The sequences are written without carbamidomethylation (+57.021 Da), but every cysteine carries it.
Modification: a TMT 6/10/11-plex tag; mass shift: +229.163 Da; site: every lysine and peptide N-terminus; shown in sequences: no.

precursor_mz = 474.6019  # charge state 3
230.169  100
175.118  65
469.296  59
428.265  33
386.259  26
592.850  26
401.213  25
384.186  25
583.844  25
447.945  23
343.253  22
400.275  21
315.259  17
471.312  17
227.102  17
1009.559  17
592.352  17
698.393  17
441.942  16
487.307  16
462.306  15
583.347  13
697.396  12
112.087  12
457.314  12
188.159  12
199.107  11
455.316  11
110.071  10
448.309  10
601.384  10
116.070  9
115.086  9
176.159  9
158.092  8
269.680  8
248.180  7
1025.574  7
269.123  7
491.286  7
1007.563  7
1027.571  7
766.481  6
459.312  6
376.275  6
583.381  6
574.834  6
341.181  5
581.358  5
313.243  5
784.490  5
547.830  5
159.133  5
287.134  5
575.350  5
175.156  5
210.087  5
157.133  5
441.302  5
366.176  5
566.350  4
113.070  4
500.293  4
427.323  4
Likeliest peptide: LGS[+79.9663]PKPER (confidence 0.99)
Mods: phosphorylation on S3
Calculated monoisotopic mass: 1420.7845 Da
Mass error: -0.4 ppm
Cleavages seen: 5 of 7
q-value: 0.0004
Organism: Homo sapiens
Order not fixed by the main ion series: P4-K5, P6-E7
Assignments: 112.087 = imm. R-NH3 | 158.092 = y1-NH3+ | 175.118 = y1+ | 230.169 = tag ion | 287.134 = y2-NH3+ | 315.259 = a1+ | 343.253 = b1+ | 384.186 = y3-NH3+ | 400.275 = b2+ | 401.213 = y3+ | 428.265 = y5++ | 441.942 = precursor-H3PO4+++ | 462.306 = b5-H3PO4++ | 469.296 = b3-H3PO4+ | 491.286 = y7-H3PO4++ | 566.350 = b4-H3PO4+ | 575.350 = b7-H3PO4++

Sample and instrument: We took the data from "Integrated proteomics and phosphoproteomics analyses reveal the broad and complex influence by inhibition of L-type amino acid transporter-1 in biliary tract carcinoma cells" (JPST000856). Species sampled: Homo sapiens. Recorded for this sample: strain: KKU-100; material: biliary tract cancer cells; extract: IMAC phosphopeptide enrichment. For digestion, trypsin was used. Source instrument: Q Exactive.